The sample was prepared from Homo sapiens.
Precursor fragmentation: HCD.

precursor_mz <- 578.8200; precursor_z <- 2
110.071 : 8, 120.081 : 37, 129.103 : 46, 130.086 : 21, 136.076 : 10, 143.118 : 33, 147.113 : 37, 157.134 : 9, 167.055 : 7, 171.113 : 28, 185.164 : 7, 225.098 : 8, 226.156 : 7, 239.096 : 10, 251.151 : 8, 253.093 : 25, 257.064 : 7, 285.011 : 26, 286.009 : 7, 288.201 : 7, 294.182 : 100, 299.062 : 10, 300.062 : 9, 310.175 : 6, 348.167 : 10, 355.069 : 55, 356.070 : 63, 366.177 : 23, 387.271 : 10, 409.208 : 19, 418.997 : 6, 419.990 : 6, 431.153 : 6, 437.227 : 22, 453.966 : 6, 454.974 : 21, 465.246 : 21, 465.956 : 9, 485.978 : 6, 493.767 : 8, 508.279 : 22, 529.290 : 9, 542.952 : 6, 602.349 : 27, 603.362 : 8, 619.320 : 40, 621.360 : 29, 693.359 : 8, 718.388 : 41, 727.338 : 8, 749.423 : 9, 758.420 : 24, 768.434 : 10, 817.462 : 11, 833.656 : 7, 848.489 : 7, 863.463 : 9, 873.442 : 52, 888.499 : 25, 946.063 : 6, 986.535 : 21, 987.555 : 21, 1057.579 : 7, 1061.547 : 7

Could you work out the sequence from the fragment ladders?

The neutral mass calculated from the precursor m/z 578.8200 and charge 2+ is 1155.625 Da.

Take water plus a proton (19.018) as the start and read the y series from the C-terminus:
y1 147.113: +128.095 = K
y2 294.182: +147.069 = F
y3 409.208: +115.026 = D
y4 508.279: +99.071 = V
y5 621.360: +113.081 = L/I
y6 758.420: +137.060 = H
y7 873.442: +115.022 = a mass that would fit D
y8 986.535: +113.093 = L/I
From the final y ion to the whole peptide (MH+): 170.10 = a gap that may be A + V, or G + L/I (this step gives no order)

We read the b series from the N-terminus, starting from a proton (1.007):
b2 171.113: +170.106 = a gap that may be A + V, or G + L/I (this step gives no order)
b? 863.463: +692.350 = a stretch of undetermined residues
Remainder from the last b ion to MH+ minus water: 275.16 = a gap that may be F + K (this step gives no order)

What the steps support is (170.106 Da)L(115.022 Da)HLVDFK; they leave the rest open. Mass does not tell L from I, so L stands for either.

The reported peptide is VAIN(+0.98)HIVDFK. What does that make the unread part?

170.106 Da is VA, whose residues add up to 170.106.
115.022 Da is N(+0.98), whose residues add up to 115.027.
Total: 1155.629 Da calculated, 1155.625 Da from the precursor.

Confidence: good
Fragment ions:
147.113	y1
294.182	y2
409.208	y3
508.279	y4
621.360	y5
758.420	y6
873.442	y7
437.227	y7^2+
986.535	y8
493.767	y8^2+
529.290	y9^2+
171.113	b2
863.463	b8
129.103	y1-18
130.086	y1-17
143.118	a2
225.098	int. N(+0.98)H-28
251.151	int. HI
253.093	int. N(+0.98)H
366.177	int. IN(+0.98)H
465.246	int. N(+0.98)HIV
110.071	immonium H
120.081	immonium F